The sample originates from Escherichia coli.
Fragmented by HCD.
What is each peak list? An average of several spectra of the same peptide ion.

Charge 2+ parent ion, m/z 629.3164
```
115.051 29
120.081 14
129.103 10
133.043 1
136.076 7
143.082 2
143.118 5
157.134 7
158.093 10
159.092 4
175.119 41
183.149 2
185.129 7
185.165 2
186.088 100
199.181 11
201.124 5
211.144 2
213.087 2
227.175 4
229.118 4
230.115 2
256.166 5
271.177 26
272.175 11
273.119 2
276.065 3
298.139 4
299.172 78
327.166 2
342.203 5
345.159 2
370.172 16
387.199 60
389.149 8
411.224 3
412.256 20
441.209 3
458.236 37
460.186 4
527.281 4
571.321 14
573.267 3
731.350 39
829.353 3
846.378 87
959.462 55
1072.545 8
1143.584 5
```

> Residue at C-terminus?
Arginine (R)

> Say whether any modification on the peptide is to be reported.
Yes, the peptide bears carbamylation on the N-terminus and carbamidomethylation on C6.

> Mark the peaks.
115.051 is b1; 133.043 is C(cam) immonium; 157.134 is internal-AL-CO; 158.093 is a2; 175.119 is y1; 185.129 is internal-AL; 186.088 is b2; 199.181 is internal-LI-CO; 201.124 is internal-ID-CO; 213.087 is internal-PD; 227.175 is internal-LI; 229.118 is internal-ID; 271.177 is a3; 272.175 is a3 13C; 273.119 is y2-NH3; 276.065 is internal-DC[Carbamidomethyl]; 299.172 is b3; 342.203 is internal-LID; 345.159 is internal-C[Carbamidomethyl]LA; 370.172 is y3-NH3; 387.199 is y3; 389.149 is internal-IDC[Carbamidomethyl]; 412.256 is b4; 441.209 is y4-NH3; 458.236 is y4; 460.186 is internal-DC[Carbamidomethyl]LA; 527.281 is b5; 571.321 is y5; 731.350 is y6; 829.353 is y7-NH3; 846.378 is y7; 959.462 is y8; 1072.545 is y9; 1143.584 is y10

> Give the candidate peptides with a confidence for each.
[Carbamyl]-AALIDC[Carbamidomethyl]LAPDR 99%

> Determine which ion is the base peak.
m/z: 186.088 | Ion: b2 | Description: the first 2 residues (AA), charge 1+